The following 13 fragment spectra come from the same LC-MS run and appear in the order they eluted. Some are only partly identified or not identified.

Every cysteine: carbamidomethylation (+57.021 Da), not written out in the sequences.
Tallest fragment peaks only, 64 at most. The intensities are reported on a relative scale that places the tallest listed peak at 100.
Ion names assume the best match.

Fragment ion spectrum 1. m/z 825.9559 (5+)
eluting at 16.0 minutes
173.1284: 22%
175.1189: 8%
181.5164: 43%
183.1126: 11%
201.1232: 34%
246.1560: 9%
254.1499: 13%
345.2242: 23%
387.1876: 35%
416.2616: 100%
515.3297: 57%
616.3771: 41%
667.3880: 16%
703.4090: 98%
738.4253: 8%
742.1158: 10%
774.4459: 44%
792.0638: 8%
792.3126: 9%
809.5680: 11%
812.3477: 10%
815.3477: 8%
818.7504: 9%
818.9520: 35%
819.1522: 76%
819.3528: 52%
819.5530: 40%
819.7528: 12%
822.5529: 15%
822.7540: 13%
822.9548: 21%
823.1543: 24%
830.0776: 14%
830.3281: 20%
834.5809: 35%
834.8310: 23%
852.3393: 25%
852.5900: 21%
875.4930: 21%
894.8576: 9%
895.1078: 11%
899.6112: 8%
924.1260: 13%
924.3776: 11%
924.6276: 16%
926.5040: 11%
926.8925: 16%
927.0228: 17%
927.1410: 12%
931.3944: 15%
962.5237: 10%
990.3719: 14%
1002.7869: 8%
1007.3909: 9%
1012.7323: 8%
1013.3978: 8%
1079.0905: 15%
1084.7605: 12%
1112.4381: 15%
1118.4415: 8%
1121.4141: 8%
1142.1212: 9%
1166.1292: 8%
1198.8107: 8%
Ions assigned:
y4+	416.2616
y7+	703.4090
y5+	515.3297
y8+	774.4459
y6+	616.3771
b4+	387.1876
b2+	201.1232
parent-NH3^5 13C3	823.1543
y3+	345.2242
a2+	173.1284
parent-NH3^5 13C2	822.9548
y9+	875.4930
parent-NH3^5	822.5529
b9+	990.3719
b3-H2O+	254.1499
parent-NH3^5 13C	822.7540
b2-H2O+	183.1126
y10+	962.5237
y2+	246.1560
b10+	1121.4141
y1+	175.1189
Interpretation: VTADPM(+15.99)DEDMPSPPARHEPMDHDMSDNESTASTVAVAR (75%); or VTADPMDEDM(+15.99)PSPPARHEPMDHDMSDNESTASTVAVAR (10%); or another sequence or form (15%)
Observed mass: 4124.743 Da

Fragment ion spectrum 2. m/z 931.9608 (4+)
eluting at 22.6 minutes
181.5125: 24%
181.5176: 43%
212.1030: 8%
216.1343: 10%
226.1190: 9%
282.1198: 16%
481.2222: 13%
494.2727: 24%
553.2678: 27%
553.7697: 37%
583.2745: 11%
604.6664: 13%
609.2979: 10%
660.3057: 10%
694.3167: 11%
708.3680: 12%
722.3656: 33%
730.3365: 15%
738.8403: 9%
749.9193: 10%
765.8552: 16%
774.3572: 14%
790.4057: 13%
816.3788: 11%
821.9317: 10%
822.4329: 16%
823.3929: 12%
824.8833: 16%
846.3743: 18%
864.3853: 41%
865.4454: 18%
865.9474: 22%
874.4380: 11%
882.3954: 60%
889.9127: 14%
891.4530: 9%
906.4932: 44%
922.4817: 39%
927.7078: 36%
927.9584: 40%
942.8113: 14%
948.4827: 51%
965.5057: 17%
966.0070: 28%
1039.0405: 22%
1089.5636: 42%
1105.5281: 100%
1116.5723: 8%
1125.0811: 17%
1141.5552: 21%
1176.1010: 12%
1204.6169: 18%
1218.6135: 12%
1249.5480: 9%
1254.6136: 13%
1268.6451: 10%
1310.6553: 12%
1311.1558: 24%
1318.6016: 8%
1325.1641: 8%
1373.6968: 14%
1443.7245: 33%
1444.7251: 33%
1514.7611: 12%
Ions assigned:
y10+	1105.5281
b9+	882.3954
y29+++	948.4827
y20++	1089.5636
b9-H2O+	864.3853
parent-NH3++++ 13C	927.9584
y10++ 13C	553.7697
parent-NH3++++	927.7078
y13+ 13C	1444.7251
y13++	722.3656
y13+	1443.7245
y18++ 13C	966.0070
y10++	553.2678
b28++ 13C	1311.1558
y4+	494.2727
y16++ 13C	865.9474
y19++	1039.0405
b25++	1141.5552
y16++	865.4454
y21++	1125.0811
y18++	965.5057
b19++	824.8833
b3+	282.1198
y15++ 13C	822.4329
b18++	774.3572
y28++	1373.6968
b10-H2O++	481.2222
y6+	708.3680
b28++	1310.6553
y11+	1218.6135
y7+	823.3929
y14+	1514.7611
b7+	694.3167
y5+	609.2979
y15++	821.9317
int. SK	216.1343
b17++	738.8403
int. PQ	226.1190
y27++	1325.1641
int. PN	212.1030
y21-NH3++	1116.5723
b15+	1318.6016
Interpretation: SGHPVTDSTPPGGGAGTATFSISKAPQLPNADVDVGYR (99%)
Chemical formula: C161H250N46O56 | Intensity explained: 72% | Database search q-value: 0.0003 | Species: Chlamydomonas reinhardtii | Observed mass: 3723.814 Da

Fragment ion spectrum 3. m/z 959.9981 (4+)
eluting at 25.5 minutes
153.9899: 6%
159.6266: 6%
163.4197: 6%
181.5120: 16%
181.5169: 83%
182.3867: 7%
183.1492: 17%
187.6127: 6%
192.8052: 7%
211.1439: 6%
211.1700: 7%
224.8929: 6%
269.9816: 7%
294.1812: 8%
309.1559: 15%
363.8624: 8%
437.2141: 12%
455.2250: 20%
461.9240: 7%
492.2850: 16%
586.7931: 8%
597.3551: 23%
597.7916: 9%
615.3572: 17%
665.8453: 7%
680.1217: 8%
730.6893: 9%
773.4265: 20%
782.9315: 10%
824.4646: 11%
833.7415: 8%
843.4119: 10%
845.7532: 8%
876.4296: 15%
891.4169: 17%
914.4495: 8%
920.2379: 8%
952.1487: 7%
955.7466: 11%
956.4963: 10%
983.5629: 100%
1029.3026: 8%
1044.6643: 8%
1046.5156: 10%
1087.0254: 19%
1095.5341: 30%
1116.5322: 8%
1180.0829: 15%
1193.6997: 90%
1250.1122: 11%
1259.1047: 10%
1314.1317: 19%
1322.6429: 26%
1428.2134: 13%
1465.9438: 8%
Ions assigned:
y10+	983.5629
y12+	1193.6997
b25++	1322.6429
y12++	597.3551
int. PAGTQ	455.2250
y8+	773.4265
b20-NH3++	1087.0254
b25-NH3++	1314.1317
b16++	891.4169
int. PL-CO	183.1492
y6+	615.3572
y10++	492.2850
parent-NH3++++	955.7466
y17++	824.4646
b20+++	730.6893
b26+++	914.4495
b27+++	952.1487
int. PL	211.1439
Interpretation: QQSTELDRHLQGGPSM(+15.99)PPLTPAGTQPLPLSAAGQLAR (60%); or another sequence or form (40%)
Observed mass: 3835.963 Da

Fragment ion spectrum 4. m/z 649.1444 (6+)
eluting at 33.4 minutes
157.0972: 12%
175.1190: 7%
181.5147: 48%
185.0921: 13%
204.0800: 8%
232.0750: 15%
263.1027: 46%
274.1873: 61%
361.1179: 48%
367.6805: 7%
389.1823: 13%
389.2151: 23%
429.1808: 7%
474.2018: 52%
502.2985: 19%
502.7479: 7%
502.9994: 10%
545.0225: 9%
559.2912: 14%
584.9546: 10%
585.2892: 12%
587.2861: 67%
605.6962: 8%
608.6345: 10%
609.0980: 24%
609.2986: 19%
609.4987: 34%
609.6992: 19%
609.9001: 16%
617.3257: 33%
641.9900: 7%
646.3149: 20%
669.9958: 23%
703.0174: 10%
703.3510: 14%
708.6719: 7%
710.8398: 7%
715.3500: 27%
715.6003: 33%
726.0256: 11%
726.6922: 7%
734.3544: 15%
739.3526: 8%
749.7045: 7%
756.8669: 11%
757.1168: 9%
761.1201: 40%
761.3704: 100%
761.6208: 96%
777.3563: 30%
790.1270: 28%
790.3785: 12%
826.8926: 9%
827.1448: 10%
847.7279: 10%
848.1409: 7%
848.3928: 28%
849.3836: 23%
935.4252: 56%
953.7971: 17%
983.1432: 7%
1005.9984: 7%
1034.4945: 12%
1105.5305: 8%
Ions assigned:
b5+	587.2861
y2+	274.1873
y8+	935.4252
b4+	474.2018
b3+	361.1179
y5+	617.3257
y6+	777.3563
y7+	848.3928
y3+	389.2151
b7+	849.3836
y4+	502.2985
b6+	734.3544
b2+	232.0750
a5+	559.2912
y6++	389.1823
y9+	1034.4945
y10+	1105.5305
a2+	204.0800
y1+	175.1190
Interpretation: CAELLFDPSPLGHEKGEGIHTMLHDAVSACDIDVR (90%)
Chemical formula: C166H261N47O55S3 | Intensity explained: 38% | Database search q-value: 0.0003 | Species: Chlamydomonas reinhardtii | Observed mass: 3888.823 Da

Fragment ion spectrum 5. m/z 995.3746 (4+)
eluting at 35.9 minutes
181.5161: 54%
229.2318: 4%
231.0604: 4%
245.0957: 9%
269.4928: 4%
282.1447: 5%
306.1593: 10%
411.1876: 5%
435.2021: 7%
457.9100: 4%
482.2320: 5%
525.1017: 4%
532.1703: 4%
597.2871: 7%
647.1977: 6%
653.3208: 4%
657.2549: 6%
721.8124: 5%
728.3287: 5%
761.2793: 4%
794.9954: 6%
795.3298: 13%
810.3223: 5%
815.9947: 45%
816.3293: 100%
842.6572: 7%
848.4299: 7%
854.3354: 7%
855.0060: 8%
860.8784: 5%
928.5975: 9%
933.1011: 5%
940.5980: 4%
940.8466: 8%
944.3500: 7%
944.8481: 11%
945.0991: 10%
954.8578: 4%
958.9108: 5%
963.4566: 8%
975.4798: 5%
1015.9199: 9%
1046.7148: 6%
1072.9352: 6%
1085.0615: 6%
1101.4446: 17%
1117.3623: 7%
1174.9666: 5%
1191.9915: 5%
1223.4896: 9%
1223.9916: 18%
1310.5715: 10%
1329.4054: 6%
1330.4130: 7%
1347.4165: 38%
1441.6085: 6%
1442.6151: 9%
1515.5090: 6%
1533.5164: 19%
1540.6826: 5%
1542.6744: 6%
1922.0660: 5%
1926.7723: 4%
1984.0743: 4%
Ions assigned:
y21+++ 13C	816.3293
y21+++	815.9947
b14+	1533.5164
y21++ 13C	1223.9916
y19++	1101.4446
y2+	306.1593
y11+	1310.5715
y12+ 13C	1442.6151
y21++	1223.4896
y8+	963.4566
y22+++	854.3354
y3+	435.2021
y7+	848.4299
b6+	597.2871
b14-H2O+	1515.5090
y12+	1441.6085
int. PPSEMD	657.2549
int. PM(+15.99)GDDD	647.1977
y18++	1072.9352
int. PPSE	411.1876
int. SPP	282.1447
y20++	1174.9666
b7+	728.3287
y13+	1540.6826
y8++	482.2320
int. PM(+15.99)GDD	532.1703
Interpretation: VSPPSEMDDDDDDDPM(+15.99)GDDDMQVMTMDDGLKDEMR (90%)
Chemical formula: C154H240N40O71S6 | Intensity explained: 52% | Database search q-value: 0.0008 | Species: Chlamydomonas reinhardtii | Observed mass: 3977.469 Da

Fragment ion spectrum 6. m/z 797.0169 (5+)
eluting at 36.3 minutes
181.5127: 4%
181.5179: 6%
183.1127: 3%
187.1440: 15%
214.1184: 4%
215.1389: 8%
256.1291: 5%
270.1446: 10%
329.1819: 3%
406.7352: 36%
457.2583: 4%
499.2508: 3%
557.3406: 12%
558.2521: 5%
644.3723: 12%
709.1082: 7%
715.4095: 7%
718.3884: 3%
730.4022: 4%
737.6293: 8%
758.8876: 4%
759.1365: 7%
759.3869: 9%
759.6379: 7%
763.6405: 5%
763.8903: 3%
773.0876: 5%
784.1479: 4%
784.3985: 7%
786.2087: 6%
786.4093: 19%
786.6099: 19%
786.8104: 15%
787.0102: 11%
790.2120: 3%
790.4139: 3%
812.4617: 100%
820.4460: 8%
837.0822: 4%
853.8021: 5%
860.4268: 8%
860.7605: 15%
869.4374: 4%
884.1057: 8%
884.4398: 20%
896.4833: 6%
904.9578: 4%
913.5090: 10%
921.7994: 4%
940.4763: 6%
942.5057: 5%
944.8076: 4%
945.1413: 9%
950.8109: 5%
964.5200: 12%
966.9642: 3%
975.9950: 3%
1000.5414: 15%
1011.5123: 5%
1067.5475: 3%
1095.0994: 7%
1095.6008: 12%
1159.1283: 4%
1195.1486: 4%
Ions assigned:
y8+	812.4617
y8++	406.7352
a2+	187.1440
y10+	1000.5414
y5+	557.3406
y6+	644.3723
y9+	913.5090
int. PAT	270.1446
b2+	215.1389
y7+	715.4095
y9-NH3+	896.4833
int. TPG	256.1291
b5+	558.2521
y9++	457.2583
int. AAA	214.1184
b3+	329.1819
b18++	966.9642
Interpretation: TLNNDAAAAMSQYNTRPLPATPGGIAALSISTPASPLTAR (90%)
Chemical formula: C171H282N50O57S | Intensity explained: 44% | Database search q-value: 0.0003 | Species: Chlamydomonas reinhardtii | Observed mass: 3980.048 Da

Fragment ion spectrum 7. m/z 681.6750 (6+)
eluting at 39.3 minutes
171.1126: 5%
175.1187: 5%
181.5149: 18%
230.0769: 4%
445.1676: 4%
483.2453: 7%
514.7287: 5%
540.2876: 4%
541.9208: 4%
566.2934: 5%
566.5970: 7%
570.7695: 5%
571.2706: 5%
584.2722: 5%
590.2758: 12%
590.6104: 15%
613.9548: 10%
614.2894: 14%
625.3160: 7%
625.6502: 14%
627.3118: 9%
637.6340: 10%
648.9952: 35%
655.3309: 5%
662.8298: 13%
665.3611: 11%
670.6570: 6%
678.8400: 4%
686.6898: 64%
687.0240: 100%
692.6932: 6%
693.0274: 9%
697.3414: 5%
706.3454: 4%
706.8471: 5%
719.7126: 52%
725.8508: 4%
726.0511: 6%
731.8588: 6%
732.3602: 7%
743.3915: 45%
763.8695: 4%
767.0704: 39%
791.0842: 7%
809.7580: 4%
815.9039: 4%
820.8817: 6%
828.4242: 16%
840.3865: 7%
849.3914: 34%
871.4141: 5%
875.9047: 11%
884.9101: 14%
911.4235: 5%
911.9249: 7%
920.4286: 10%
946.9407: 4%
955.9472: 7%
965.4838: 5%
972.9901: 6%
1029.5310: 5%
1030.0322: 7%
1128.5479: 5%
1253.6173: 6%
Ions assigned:
b18++	849.3914
y6+	828.4242
b19++	884.9101
b13++	662.8298
y5+	665.3611
b19-H2O++	875.9047
b20++	920.4286
y18+++ 13C	693.0274
b12++	627.3118
b18-H2O++	840.3865
y7++	483.2453
y18-NH3++	1030.0322
y12-H2O++ 13C	732.3602
b21++	955.9472
b20-H2O++ 13C	911.9249
y12-H2O++	731.8588
b17++	820.8817
y18+++	692.6932
b12+	1253.6173
y17-H2O++	972.9901
y1+	175.1187
b11++ 13C	571.2706
y8+	1128.5479
b11++	570.7695
b14-H2O++	697.3414
y7+	965.4838
a2+	171.1126
y18-H2O++	1029.5310
b14++ 13C	706.8471
y4+	566.2934
b20-H2O++	911.4235
y14-H2O++	815.9039
int. GGD	230.0769
b14++	706.3454
b21-H2O++	946.9407
b15-H2O++	725.8508
parent-NH3^6	678.8400
Interpretation: TPDAATFADHLLASGGDGAAAVLASRPAPGTPYHYVIYDR (90%)
Chemical formula: C183H274N50O57 | Intensity explained: 36% | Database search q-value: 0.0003 | Species: Chlamydomonas reinhardtii | Observed mass: 4084.006 Da

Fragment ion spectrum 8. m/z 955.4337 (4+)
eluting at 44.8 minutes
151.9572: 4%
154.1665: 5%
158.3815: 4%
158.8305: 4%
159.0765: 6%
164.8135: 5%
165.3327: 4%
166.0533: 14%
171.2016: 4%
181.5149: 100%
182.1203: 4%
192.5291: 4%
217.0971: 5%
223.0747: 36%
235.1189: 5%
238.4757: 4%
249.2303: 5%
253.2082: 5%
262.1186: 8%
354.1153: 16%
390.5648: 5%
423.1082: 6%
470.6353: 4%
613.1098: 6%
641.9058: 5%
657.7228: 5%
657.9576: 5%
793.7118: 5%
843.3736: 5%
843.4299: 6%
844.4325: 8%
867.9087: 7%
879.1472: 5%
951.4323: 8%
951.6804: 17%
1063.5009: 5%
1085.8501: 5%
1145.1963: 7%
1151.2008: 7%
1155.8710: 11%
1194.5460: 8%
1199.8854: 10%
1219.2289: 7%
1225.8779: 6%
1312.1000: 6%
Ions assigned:
y2+	223.0747
y3+	354.1153
y1+	166.0533
b31+++	1155.8710
b2+	262.1186
y2-CH4SO+	159.0765
Interpretation: FNGNDM(+15.99)VPHFTTFSAVPHPDVKPMAYANSYLMGM(+15.99) (30%); or FNGNDMVPHFTTFSAVPHPDVKPM(+15.99)AYANSYLMGM(+15.99) (30%); or another sequence or form (40%)
Observed mass: 3817.706 Da

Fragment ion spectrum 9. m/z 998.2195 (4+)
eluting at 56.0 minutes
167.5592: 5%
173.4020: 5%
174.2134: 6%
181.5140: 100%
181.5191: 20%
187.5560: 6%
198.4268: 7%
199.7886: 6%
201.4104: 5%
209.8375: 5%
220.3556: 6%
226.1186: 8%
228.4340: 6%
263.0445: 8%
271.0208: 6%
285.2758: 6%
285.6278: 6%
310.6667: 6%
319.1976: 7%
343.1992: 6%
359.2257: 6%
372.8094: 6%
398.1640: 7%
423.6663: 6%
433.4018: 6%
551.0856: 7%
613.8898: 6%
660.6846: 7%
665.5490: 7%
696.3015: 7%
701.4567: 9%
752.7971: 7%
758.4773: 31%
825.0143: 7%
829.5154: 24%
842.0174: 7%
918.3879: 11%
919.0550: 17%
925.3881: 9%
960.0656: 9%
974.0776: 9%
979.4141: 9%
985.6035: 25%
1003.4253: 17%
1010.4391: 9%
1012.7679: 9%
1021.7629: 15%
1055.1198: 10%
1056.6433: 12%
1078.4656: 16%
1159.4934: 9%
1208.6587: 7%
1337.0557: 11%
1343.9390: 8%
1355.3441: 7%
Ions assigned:
y8+	758.4773
y11+	985.6035
y9+	829.5154
y12+	1056.6433
y7+	701.4567
b3+	226.1186
y3+	319.1976
Interpretation: AGPGPCDPSSMLWMYHSHIDETAETYAGVAGGIIVTAK (60%); or another sequence or form (40%)
Observed mass: 3988.849 Da

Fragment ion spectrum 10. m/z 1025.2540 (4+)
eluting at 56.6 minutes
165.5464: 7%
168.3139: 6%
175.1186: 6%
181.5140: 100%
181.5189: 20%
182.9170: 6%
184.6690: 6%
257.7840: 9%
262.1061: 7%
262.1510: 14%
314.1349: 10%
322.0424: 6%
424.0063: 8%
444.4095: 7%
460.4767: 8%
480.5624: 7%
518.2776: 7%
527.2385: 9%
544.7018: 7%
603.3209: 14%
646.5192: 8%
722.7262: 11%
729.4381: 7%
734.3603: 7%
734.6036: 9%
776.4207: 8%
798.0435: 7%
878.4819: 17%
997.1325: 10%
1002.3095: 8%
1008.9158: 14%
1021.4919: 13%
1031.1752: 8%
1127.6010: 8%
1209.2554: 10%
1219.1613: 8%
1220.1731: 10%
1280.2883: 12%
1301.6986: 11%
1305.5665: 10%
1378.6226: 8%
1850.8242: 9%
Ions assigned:
b16++	878.4819
y2+	262.1510
y5+	603.3209
y11-CH4SO+	1305.5665
b23++	1219.1613
y6+	734.3603
y1+	175.1186
Interpretation: KHEGMVQLHLSLPLTAPDTLAAIYEDNM(+15.99)QMMQNVSR (35%); or KHEGMVQLHLSLPLTAPDTLAAIYEDNMQM(+15.99)MQNVSR (20%); or another sequence or form (45%)
Observed mass: 4096.987 Da

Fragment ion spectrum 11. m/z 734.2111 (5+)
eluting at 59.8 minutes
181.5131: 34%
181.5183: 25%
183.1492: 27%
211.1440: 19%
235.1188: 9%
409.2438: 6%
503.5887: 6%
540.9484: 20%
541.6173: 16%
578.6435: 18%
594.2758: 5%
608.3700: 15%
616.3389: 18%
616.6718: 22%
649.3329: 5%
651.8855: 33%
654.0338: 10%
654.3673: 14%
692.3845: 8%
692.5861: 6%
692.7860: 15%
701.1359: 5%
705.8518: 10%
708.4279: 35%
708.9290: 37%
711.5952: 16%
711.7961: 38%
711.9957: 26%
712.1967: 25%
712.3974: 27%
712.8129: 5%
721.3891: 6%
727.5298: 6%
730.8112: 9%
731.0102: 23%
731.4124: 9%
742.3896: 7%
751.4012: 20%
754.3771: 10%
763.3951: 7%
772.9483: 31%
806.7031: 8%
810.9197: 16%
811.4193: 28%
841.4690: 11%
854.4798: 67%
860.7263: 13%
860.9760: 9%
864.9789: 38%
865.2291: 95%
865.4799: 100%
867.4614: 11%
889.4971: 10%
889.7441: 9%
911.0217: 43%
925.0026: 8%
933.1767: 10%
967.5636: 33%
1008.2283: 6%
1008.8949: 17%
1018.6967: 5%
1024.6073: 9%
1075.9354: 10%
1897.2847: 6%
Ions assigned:
y16++	854.4798
y17++	911.0217
y32^5 13C	711.7961
y14++ 13C	708.9290
y14++	708.4279
y13++	651.8855
b9+	967.5636
y15++	772.9483
b14++ 13C	811.4193
a2+	183.1492
y32^5 13C2	711.9957
y32^5 13C3	712.1967
parent-NH3^5 13C	731.0102
b16+++ 13C	616.6718
b19+++	751.4012
b14+++	540.9484
b2+	211.1440
b15+++	578.6435
b16+++	616.3389
y32^5	711.5952
b14++	810.9197
y12++	608.3700
b17+++ 13C	654.3673
b15++	867.4614
b17+++	654.0338
y25+++	933.1767
parent-NH3^5	730.8112
b13++	742.3896
y4+	409.2438
y27+++	1008.2283
Interpretation: LPPHSLPKPCQVEHILLYELSGVLAGRPRPPPV (90%)
Chemical formula: C169H272N46O43S | Intensity explained: 55% | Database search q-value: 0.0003 | Species: Chlamydomonas reinhardtii | Observed mass: 3666.019 Da

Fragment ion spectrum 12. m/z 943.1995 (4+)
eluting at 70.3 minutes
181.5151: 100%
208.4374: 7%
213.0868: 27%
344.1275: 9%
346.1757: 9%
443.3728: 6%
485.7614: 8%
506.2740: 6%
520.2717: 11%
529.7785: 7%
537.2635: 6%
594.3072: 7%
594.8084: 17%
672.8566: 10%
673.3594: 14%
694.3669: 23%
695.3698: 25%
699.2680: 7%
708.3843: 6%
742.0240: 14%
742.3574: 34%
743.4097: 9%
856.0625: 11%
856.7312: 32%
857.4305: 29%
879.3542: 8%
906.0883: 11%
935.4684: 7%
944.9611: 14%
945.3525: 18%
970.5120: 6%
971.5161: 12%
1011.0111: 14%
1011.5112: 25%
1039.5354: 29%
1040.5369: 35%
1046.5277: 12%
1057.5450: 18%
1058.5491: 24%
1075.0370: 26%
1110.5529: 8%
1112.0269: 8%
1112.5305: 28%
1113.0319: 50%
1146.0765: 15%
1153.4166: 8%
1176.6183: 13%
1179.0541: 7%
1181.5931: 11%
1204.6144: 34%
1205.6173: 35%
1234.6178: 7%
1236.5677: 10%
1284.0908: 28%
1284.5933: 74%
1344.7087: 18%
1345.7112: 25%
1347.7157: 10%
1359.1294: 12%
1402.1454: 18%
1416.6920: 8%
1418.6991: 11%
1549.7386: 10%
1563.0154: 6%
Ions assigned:
b9-H2O+ 13C	1040.5369
b10+ 13C	1205.6173
b10+	1204.6144
b7+	857.4305
b9-H2O+	1039.5354
y11+ 13C	1345.7112
b9+ 13C	1058.5491
b6+	694.3669
b9+	1057.5450
y11+	1344.7087
y11++ 13C	673.3594
a10+	1176.6183
b9-H2O++	520.2717
y21+++	856.0625
y11++	672.8566
int. PDM	344.1275
b8++	485.7614
y18++	1112.0269
b12+	1416.6920
int. PDMPEE	699.2680
b8+	970.5120
Interpretation: RAFVGYYLSFPDMPEEFNFDPDIMELKEEIK (90%)
Chemical formula: C175H253N37O52S2 | Intensity explained: 33% | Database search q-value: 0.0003 | Species: Chlamydomonas reinhardtii | Observed mass: 3768.769 Da

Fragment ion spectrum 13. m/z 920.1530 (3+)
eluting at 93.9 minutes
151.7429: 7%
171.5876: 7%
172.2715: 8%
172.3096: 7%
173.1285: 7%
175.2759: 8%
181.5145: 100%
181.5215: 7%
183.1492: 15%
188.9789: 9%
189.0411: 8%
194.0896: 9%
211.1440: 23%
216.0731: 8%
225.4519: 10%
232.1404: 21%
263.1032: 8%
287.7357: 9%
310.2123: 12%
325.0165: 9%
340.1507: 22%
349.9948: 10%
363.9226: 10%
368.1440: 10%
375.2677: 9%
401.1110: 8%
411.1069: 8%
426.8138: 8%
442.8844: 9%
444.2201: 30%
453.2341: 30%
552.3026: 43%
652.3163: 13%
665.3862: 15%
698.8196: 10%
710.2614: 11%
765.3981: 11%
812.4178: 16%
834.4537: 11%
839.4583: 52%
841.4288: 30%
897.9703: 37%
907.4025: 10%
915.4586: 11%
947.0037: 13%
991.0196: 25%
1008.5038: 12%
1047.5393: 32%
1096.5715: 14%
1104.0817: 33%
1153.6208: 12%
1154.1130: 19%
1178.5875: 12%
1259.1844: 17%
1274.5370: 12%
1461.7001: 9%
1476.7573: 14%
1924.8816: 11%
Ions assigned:
y25+++	839.4583
b5+	552.3026
y22++	1104.0817
y21++	1047.5393
b4+	453.2341
y4+	444.2201
b3+	340.1507
y2+	232.1404
y23++ 13C	1154.1130
y16++	812.4178
b6+	665.3862
y15+	1476.7573
y6+	652.3163
y19++	947.0037
y11+	1178.5875
y23++	1153.6208
int. PLV	310.2123
y7+	765.3981
Interpretation: (+42.01)-AEPLVLNSVIGFGGAIENGLIAHPDGR (90%)
Chemical formula: C123H196N34O38 | Intensity explained: 42% | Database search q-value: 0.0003 | Observed mass: 2757.437 Da

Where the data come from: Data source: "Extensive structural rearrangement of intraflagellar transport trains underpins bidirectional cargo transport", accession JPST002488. This one is from Chlamydomonas reinhardtii. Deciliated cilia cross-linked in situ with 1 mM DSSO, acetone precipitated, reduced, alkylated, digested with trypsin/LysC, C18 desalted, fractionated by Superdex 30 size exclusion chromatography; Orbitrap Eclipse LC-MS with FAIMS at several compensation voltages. Digestion of the proteins employed trypsin. Instrument for these spectra: Orbitrap Eclipse.